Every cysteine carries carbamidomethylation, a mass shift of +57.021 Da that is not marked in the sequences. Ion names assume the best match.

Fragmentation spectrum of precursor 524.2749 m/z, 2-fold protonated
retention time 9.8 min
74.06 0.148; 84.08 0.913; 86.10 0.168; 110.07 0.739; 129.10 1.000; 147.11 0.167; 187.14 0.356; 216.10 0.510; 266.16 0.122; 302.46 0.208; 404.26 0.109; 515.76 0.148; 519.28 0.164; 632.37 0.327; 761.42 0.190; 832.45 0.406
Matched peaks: 404.26 [y3 +KTR], 519.28 [y4 +D], 632.37 [y5 +L], 761.42 [y6 +E], 832.45 [y7 +A], 216.10 [b2 +TN], 74.06 [a1], 515.76 [prec-NH3^2], 84.08 [K-NH3 immonium], 86.10 [L/I immonium]
Plausible peptides: {"TNAELDKTR": 0.99}
PTMs: none
Chemical formula: C42H74N14O17
Share of listed intensity explained: 54%
Bonds covered: 5 of 8
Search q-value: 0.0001
Source protein: Paramyosin (100114679, A0A7M7H8N9)
Position in protein: 412-420
Precursor neutral mass: 1046.535 Da

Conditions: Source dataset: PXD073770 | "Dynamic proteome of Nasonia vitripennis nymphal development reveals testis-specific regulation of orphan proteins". Species: Nasonia vitripennis. The protease here was trypsin. Source instrument: Q Exactive HF.